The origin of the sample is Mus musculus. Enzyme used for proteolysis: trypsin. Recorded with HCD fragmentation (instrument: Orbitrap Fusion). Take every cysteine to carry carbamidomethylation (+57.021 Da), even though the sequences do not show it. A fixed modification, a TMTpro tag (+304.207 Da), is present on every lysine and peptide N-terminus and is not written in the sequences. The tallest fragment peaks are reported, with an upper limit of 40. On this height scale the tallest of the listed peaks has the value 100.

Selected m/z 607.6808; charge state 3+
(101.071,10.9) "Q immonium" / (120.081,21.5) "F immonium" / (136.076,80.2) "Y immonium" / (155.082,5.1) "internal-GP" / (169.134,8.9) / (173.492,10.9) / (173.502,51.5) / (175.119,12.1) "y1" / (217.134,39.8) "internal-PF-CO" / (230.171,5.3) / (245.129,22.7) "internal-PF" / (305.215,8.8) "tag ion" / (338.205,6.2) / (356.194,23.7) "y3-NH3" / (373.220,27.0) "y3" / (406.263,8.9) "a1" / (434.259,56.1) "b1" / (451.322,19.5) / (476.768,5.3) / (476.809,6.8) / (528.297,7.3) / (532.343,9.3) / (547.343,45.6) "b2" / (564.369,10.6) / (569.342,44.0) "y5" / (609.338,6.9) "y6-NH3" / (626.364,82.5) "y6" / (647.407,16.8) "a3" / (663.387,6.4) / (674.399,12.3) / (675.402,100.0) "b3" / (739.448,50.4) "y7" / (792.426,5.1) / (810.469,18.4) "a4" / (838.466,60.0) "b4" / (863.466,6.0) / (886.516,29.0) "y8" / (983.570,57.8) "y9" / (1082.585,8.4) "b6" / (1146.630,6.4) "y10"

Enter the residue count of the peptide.
Residue count: 13.

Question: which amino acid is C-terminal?
R (arginine).

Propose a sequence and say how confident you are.
EIQYPFLGPVPTR - confident, 99%

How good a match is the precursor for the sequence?
The mass error is +2.7 ppm, as the calculated m/z is 607.6792.

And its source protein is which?
N-alpha-acetyltransferase 25, NatB auxiliary subunit (Naa25, Q8BWZ3), residues 748 to 760.